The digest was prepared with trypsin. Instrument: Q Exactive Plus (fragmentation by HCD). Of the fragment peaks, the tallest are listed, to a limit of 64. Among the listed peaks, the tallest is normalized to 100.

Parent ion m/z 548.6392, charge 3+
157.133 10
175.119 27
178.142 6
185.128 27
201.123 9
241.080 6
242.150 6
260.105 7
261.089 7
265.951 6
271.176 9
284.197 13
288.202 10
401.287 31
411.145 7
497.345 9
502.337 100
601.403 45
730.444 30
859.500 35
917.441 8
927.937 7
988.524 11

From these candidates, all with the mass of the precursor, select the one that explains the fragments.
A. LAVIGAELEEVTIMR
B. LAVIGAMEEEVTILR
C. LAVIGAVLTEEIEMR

B - LAVIGAMEEEVTILR.

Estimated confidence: 95%
Fragment matches: 157.133 [a2] | 175.119 [y1] | 185.128 [b2] | 201.123 [VT internal] | 242.150 [IGA internal] | 260.105 [GAM internal] | 261.089 [ME internal] | 271.176 [y2-NH3] | 284.197 [b3] | 288.202 [y2] | 401.287 [y3] | 502.337 [y4] | 601.403 [y5] | 730.444 [y6] | 859.500 [y7] | 988.524 [y8]